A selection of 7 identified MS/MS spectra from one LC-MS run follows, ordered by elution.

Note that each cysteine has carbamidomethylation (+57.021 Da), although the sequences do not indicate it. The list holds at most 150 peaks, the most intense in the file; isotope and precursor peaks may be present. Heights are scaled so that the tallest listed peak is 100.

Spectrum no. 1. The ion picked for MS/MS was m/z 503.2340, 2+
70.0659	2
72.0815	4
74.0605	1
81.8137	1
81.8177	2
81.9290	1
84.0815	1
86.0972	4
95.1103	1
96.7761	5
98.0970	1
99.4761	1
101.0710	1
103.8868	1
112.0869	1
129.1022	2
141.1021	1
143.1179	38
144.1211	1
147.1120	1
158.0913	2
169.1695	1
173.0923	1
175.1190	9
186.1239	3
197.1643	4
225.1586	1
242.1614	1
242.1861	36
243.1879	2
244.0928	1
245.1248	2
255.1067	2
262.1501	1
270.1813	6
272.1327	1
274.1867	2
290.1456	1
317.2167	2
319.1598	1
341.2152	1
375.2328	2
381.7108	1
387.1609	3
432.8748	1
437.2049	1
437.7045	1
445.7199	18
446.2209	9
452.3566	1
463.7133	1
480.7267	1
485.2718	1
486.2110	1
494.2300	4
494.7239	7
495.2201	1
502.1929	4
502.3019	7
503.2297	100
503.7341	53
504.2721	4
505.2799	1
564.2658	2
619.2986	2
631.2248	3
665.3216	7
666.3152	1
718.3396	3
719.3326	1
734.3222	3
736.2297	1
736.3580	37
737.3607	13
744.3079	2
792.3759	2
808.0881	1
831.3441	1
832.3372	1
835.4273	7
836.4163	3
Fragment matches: 175.12 [y(1)] | 262.15 [y(2)] | 375.23 [y(3)] | 619.30 [y(5)] | 734.32 [y(6)] | 445.72 [y(7)(2+)] | 272.13 [b(2)] | 387.16 [b(3)] | 631.22 [b(5)] | 744.31 [b(6)] | 831.34 [b(7)] | 158.09 [y(1)-NH3] | 245.12 [y(2)-NH3] | 437.20 [y(7)-NH3(2+)] | 255.11 [b(2)-NH3] | 494.23 [p-H2O(2+)] | 494.72 [p-NH3(2+)] | 503.23 [p(2+)] | 86.10 [Imm-L/I] | 112.09 [Imm-R-NH3] | 437.70 [y(7)-NH3(2+) isotope] | 446.22 [y(7)(2+) isotope] | 503.73 [p(2+) isotope]
Best hit: DRDDELSR, probability 99%
Molecular formula: C38H64N14O18 | Order not fixed by the main ion series: D4-E5

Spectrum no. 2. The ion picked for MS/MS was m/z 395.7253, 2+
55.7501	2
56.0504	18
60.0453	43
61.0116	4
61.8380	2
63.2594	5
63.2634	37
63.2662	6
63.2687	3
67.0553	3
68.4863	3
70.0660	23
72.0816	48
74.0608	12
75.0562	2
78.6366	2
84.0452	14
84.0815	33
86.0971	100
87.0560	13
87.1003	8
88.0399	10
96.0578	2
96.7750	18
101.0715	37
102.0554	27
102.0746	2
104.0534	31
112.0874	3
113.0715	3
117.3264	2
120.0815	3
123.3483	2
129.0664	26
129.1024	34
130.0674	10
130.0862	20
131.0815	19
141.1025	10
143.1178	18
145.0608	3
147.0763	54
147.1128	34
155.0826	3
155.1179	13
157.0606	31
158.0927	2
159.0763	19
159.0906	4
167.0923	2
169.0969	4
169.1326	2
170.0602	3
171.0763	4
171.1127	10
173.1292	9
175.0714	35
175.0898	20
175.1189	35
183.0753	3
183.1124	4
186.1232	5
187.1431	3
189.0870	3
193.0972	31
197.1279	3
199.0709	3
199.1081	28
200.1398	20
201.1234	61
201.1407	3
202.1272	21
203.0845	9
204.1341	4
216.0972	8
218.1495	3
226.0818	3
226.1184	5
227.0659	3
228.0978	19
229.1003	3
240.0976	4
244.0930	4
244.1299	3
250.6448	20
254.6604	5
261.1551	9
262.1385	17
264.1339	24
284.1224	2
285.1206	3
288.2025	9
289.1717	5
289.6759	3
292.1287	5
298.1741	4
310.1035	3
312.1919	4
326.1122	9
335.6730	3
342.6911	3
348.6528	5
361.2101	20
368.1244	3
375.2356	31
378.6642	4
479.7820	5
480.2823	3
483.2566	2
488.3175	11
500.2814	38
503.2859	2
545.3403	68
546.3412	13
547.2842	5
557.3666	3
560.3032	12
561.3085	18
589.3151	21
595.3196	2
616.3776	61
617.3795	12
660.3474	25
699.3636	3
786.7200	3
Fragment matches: 175.12 [y(1)] | 288.20 [y(2)] | 375.24 [y(3)] | 488.32 [y(4)] | 616.38 [y(5)] | 175.07 [b(2)] | 158.09 [y(1)-NH3] | 157.06 [b(2)-H2O] | 285.12 [b(3)-H2O] | 60.05 [a(1)] | 147.08 [a(2)] | 84.05 [Imm-Q-NH3] | 86.10 [Imm-L/I] | 101.07 [Imm-Q] | 112.09 [Imm-R-NH3] | 87.10 [Imm-L/I isotope] | 102.07 [Imm-Q isotope] | 617.38 [y(5) isotope]
Best hit: SSQLSLR, probability 95%
Molecular formula: C32H59N11O12 | Order not fixed by the main ion series: none

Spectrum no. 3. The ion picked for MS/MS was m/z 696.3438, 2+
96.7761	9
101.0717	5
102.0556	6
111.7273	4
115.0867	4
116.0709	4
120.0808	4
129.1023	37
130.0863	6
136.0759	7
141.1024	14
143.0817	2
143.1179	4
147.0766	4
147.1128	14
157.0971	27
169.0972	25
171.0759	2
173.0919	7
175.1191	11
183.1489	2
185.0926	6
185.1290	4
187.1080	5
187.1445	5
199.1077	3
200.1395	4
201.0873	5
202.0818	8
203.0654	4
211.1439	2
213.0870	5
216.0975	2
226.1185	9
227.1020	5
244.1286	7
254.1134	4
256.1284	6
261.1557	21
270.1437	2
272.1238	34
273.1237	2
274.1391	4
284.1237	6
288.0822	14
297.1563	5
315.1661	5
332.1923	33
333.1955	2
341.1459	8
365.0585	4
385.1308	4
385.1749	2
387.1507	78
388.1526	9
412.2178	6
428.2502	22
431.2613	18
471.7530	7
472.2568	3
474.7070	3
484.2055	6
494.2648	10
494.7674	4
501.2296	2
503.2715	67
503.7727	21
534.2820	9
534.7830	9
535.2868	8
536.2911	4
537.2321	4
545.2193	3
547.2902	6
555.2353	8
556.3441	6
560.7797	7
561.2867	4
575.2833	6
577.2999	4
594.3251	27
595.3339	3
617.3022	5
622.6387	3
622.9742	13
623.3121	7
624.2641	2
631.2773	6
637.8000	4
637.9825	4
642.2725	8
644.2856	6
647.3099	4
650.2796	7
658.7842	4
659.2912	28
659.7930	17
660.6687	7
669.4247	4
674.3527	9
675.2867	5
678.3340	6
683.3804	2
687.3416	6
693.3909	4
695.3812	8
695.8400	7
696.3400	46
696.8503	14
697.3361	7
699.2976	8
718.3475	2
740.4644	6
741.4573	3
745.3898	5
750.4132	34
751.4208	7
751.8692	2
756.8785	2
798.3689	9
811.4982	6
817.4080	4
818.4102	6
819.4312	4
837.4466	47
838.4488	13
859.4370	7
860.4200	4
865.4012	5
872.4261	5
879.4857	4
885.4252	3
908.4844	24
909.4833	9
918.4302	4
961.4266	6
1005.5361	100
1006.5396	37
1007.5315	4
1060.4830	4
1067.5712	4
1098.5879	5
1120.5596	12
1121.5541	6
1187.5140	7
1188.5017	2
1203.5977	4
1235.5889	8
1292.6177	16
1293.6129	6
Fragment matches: 147.11 [y(1)] | 261.16 [y(2)] | 332.19 [y(3)] | 431.26 [y(4)] | 594.33 [y(5)] | 693.39 [y(6)] | 750.41 [y(7)] | 837.45 [y(8)] | 908.48 [y(9)] | 1005.54 [y(10)] | 503.27 [y(10)(2+)] | 1120.56 [y(11)] | 560.78 [y(11)(2+)] | 1235.59 [y(12)] | 1292.62 [y(13)] | 157.10 [b(2)] | 272.12 [b(3)] | 387.15 [b(4)] | 484.21 [b(5)] | 555.24 [b(6)] | 642.27 [b(7)] | 699.30 [b(8)] | 798.37 [b(9)] | 961.43 [b(10)] | 130.09 [y(1)-NH3] | 315.17 [y(3)-NH3] | 577.30 [y(5)-NH3] | 819.43 [y(8)-H2O] | 494.26 [y(10)-H2O(2+)] | 637.80 [y(13)-H2O(2+)] | 254.11 [b(3)-H2O] | 537.23 [b(6)-H2O] | 624.26 [b(7)-H2O] | 129.10 [a(2)] | 244.13 [a(3)] | 687.34 [p-H2O(2+)] | 696.34 [p(2+)] | 141.10 [int. PA-CO] | 169.10 [int. PA] | 185.09 [int. DP-CO] | 213.09 [int. DP] | 216.10 [int. ASG] | 256.13 [int. PAS] | 284.12 [int. DPA] | 288.08 [int. GDD] | 412.22 [int. PASGV] | 575.28 [int. PASGVY] | 136.08 [Imm-Y] | 333.20 [y(3) isotope] | 388.15 [b(4) isotope] | 494.77 [y(10)-H2O(2+) isotope] | 503.77 [y(10)(2+) isotope] | 561.29 [y(11)(2+) isotope] | 595.33 [y(5) isotope] | 751.42 [y(7) isotope] | 838.45 [y(8) isotope] | 909.48 [y(9) isotope] | 1006.54 [y(10) isotope] | 1121.55 [y(11) isotope] | 1293.61 [y(13) isotope]
Best hit: VGDDPASGVYVANK, probability 99%
Molecular formula: C60H94N16O22 | Order not fixed by the main ion series: none

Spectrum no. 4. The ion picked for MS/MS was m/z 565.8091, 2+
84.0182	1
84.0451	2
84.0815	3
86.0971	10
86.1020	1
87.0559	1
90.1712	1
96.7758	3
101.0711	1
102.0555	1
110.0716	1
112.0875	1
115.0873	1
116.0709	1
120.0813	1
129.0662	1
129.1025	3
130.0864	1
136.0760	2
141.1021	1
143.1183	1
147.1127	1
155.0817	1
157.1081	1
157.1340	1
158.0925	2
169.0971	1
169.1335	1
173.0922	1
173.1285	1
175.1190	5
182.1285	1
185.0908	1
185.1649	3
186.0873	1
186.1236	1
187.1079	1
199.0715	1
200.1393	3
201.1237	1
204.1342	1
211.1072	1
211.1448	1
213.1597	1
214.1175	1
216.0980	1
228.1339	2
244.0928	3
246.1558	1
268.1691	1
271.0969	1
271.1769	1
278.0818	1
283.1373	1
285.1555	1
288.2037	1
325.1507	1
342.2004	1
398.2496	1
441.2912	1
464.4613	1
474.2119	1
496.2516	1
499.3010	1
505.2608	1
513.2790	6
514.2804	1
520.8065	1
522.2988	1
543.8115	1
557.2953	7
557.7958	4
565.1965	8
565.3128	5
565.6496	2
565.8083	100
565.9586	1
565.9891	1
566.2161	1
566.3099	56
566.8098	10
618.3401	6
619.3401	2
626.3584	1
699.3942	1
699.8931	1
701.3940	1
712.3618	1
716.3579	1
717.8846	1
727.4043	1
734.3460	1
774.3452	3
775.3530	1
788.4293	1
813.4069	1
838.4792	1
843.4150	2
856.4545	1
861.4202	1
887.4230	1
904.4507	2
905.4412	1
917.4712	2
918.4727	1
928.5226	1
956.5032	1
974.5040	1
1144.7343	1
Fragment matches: 175.12 [y(1)] | 288.20 [y(2)] | 505.26 [y(4)] | 618.34 [y(5)] | 861.42 [y(7)] | 974.50 [y(8)] | 398.25 [b(3)] | 513.28 [b(4)] | 626.36 [b(5)] | 342.20 [b(6)(2+)] | 843.42 [b(7)] | 956.50 [b(8)] | 157.11 [y(1)-H2O] | 158.09 [y(1)-NH3] | 271.18 [y(2)-NH3] | 496.25 [b(4)-NH3] | 557.30 [p-NH3(2+)] | 565.81 [p(2+)] | 216.10 [int. QD-CO] | 244.09 [int. QD] | 84.05 [Imm-Q-NH3] | 86.10 [Imm-L/I] | 101.07 [Imm-Q] | 112.09 [Imm-R-NH3] | 514.28 [b(4) isotope] | 557.80 [p-NH3(2+) isotope] | 619.34 [y(5) isotope]
Best hit: RLQDIGCLR, probability 99%
Molecular formula: C46H83N17O14S | Order not fixed by the main ion series: none

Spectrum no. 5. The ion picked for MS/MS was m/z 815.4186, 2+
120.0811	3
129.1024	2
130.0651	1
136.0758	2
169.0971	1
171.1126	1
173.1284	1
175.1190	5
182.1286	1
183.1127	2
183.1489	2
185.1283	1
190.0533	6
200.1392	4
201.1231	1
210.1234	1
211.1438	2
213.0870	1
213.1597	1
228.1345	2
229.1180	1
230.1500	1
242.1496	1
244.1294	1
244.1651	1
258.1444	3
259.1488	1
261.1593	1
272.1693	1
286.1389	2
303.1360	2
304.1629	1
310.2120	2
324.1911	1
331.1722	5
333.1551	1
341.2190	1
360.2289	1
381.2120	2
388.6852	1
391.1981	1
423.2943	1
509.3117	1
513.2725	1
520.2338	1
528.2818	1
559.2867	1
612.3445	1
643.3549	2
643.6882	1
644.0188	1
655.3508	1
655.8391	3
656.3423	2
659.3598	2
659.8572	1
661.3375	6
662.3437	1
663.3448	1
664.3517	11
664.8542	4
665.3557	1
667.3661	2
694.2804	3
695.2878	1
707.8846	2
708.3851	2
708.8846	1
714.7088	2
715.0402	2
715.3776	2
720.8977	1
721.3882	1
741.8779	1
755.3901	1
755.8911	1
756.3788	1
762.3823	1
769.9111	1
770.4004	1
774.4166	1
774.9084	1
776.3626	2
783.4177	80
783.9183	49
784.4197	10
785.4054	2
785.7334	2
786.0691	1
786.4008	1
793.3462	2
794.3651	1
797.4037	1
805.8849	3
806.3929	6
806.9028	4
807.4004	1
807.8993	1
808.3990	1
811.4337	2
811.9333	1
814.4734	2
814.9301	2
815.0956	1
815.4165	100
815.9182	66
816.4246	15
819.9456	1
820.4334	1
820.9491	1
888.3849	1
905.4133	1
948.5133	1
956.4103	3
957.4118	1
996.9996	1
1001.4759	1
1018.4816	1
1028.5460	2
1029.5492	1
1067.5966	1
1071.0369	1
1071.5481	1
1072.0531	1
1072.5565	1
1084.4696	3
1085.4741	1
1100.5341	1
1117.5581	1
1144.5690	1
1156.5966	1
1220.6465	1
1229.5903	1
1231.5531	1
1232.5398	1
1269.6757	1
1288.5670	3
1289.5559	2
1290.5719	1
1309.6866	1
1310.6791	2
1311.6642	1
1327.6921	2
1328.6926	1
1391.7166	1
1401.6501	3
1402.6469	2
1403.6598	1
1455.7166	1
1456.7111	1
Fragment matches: 175.12 [y(1)] | 304.16 [y(2)] | 661.34 [y(6)] | 1018.48 [y(9)] | 1117.56 [y(10)] | 559.29 [y(10)(2+)] | 1327.69 [y(12)] | 664.35 [y(12)(2+)] | 720.90 [y(13)(2+)] | 190.05 [b(1)] | 303.14 [b(2)] | 513.27 [b(4)] | 612.34 [b(5)] | 1269.68 [b(11)] | 1455.72 [b(13)] | 1001.48 [y(9)-NH3] | 1100.53 [y(10)-NH3] | 1309.69 [y(12)-H2O] | 1310.68 [y(12)-NH3] | 655.35 [y(12)-H2O(2+)] | 655.84 [y(12)-NH3(2+)] | 1391.72 [b(13)-CH4SO] | 783.42 [p-CH4SO(2+)] | 815.42 [p(2+)] | 656.34 [y(12)-NH3(2+) isotope] | 662.34 [y(6) isotope] | 663.34 [y(6) 2nd isotope] | 664.85 [y(12)(2+) isotope] | 665.36 [y(12)(2+) 2nd isotope] | 783.92 [p-CH4SO(2+) isotope] | 784.42 [p-CH4SO(2+) 2nd isotope] | 815.92 [p(2+) isotope] | 816.42 [p(2+) 2nd isotope] | 1328.69 [y(12) isotope] | 1456.71 [b(13) isotope]
Best hit: (ac)-M(ox)IPIVVEESGRGER, probability 90%
Molecular formula: C68H116N20O24S | Order not fixed by the main ion series: P3-I4, V6-E8, S9-R11

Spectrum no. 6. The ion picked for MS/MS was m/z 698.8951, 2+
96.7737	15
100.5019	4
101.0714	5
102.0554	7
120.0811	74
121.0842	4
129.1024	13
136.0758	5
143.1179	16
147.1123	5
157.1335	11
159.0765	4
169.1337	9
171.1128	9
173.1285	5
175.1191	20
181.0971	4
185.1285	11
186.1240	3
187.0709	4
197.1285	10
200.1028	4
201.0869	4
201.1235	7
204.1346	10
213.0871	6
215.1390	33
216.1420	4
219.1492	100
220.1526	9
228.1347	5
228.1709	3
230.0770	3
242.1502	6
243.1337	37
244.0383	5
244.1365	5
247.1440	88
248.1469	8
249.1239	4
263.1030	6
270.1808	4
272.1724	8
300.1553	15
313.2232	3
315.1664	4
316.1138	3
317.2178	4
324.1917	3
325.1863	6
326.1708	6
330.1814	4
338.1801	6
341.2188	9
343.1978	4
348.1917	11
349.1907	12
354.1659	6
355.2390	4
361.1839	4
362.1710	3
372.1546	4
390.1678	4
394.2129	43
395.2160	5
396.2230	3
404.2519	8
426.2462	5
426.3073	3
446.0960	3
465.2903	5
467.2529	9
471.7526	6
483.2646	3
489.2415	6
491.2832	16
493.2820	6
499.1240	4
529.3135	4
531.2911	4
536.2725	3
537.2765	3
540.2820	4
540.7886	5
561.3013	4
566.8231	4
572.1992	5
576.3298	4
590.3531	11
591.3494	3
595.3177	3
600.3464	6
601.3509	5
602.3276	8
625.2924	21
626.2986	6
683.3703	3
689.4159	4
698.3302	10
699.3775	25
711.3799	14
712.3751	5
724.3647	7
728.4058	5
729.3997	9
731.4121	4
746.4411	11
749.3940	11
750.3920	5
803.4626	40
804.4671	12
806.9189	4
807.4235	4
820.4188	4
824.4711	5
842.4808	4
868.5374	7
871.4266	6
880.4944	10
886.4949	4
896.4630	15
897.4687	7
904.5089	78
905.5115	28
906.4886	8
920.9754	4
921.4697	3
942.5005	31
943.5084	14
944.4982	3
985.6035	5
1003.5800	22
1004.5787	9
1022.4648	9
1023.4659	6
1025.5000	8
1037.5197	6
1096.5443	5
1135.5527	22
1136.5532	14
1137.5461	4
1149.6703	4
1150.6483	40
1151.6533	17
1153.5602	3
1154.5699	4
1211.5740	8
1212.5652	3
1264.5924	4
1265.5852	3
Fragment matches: 147.11 [y(1)] | 204.13 [y(2)] | 317.22 [y(3)] | 404.25 [y(4)] | 491.28 [y(5)] | 590.35 [y(6)] | 689.42 [y(7)] | 746.44 [y(8)] | 803.46 [y(9)] | 904.51 [y(10)] | 1003.58 [y(11)] | 1150.65 [y(12)] | 247.14 [b(2)] | 394.21 [b(3)] | 493.28 [b(4)] | 129.10 [y(1)-H2O] | 186.12 [y(2)-H2O] | 886.49 [y(10)-H2O] | 566.82 [y(12)-H2O(2+)] | 219.15 [a(2)] | 465.29 [a(4)] | 143.12 [int. IG-CO] | 159.08 [int. TG] | 171.11 [int. IG] | 173.13 [int. VT-CO] | 201.12 [int. VT] | 315.17 [int. VTGG] | 330.18 [int. FVT-H2O] | 343.20 [int. GVVS] | 348.19 [int. FVT] | 120.08 [Imm-F] | 121.08 [Imm-F isotope] | 220.15 [a(2) isotope] | 248.15 [b(2) isotope] | 395.22 [b(3) isotope] | 804.47 [y(9) isotope] | 905.51 [y(10) isotope] | 1004.58 [y(11) isotope] | 1151.65 [y(12) isotope]
Best hit: FVFVTGGVVSSIGK, probability 99%
Molecular formula: C66H105N15O18 | Order not fixed by the main ion series: F1-V2

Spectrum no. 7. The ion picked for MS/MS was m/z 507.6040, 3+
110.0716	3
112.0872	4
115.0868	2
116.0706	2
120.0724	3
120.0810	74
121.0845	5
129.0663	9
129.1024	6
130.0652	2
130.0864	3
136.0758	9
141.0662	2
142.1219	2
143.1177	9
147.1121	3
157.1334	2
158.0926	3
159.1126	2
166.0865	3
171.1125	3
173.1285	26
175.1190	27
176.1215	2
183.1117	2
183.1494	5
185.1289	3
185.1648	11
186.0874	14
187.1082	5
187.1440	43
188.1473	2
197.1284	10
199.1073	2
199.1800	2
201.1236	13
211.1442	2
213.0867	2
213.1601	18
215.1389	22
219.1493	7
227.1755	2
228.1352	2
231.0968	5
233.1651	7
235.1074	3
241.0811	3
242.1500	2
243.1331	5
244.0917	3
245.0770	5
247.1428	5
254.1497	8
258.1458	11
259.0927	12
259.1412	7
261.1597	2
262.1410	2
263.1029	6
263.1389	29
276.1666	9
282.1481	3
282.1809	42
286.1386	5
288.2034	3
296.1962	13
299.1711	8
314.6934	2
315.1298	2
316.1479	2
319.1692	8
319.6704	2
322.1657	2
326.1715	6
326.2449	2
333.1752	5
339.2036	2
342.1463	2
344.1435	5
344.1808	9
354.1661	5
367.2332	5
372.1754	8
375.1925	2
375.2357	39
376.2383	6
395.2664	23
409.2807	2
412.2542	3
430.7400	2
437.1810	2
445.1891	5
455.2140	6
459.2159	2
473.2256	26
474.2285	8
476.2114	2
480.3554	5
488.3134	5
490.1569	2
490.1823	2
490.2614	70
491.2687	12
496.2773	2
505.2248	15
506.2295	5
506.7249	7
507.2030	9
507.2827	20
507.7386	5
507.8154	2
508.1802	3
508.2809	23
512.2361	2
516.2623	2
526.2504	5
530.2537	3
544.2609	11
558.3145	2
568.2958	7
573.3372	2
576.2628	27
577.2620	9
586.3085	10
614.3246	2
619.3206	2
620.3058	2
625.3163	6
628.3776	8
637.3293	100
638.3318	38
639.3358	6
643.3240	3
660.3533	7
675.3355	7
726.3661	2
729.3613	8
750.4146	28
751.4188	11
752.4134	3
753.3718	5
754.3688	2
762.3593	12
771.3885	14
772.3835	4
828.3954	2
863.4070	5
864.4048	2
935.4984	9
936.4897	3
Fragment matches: 175.12 [y(1)] | 276.17 [y(2)] | 375.24 [y(3)] | 490.26 [y(4)] | 637.33 [y(5)] | 319.17 [y(5)(2+)] | 750.41 [y(6)] | 935.50 [y(8)] | 215.14 [b(2)] | 344.18 [b(3)] | 473.23 [b(4)] | 586.31 [b(5)] | 643.32 [b(6)] | 771.39 [b(7)] | 158.09 [y(1)-NH3] | 259.14 [y(2)-NH3] | 619.32 [y(5)-H2O] | 620.31 [y(5)-NH3] | 197.13 [b(2)-H2O] | 326.17 [b(3)-H2O] | 455.21 [b(4)-H2O] | 568.30 [b(5)-H2O] | 625.32 [b(6)-H2O] | 753.37 [b(7)-H2O] | 187.14 [a(2)] | 558.31 [a(5)] | 143.12 [int. IG-CO] | 171.11 [int. IG] | 173.13 [int. VT-CO] | 183.11 [int. VT-H2O] | 186.09 [int. GQ] | 201.12 [int. VT] | 231.10 [int. EE-CO] | 233.17 [int. IF-CO] | 235.11 [int. FD-CO] | 241.08 [int. EE-H2O] | 242.15 [int. QI] | 243.13 [int. LE] | 259.09 [int. EE] | 261.16 [int. IF] | 263.10 [int. FD] | 299.17 [int. IGQ] | 316.15 [int. DVT] | 354.17 [int. LEE-H2O] | 372.18 [int. LEE] | 412.25 [int. IGQI] | 112.09 [Imm-R-NH3] | 120.08 [Imm-F] | 121.08 [Imm-F isotope] | 176.12 [y(1) isotope] | 188.15 [a(2) isotope] | 319.67 [y(5)(2+) isotope] | 376.24 [y(3) isotope] | 474.23 [b(4) isotope] | 491.27 [y(4) isotope] | 638.33 [y(5) isotope] | 639.34 [y(5) 2nd isotope] | 751.42 [y(6) isotope] | 754.37 [b(7)-H2O isotope]
Best hit: TLEEIGQIFDVTR, probability 99%
Molecular formula: C67H109N17O23 | Order not fixed by the main ion series: T1-L2

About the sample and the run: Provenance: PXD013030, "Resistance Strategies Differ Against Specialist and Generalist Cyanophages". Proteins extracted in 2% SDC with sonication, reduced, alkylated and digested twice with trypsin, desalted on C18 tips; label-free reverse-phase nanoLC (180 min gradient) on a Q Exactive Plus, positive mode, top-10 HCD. Experimental condition: organism: Synechococcus; treatment: cyanophage infection. The sample was digested using trypsin. Fragmentation mode: HCD.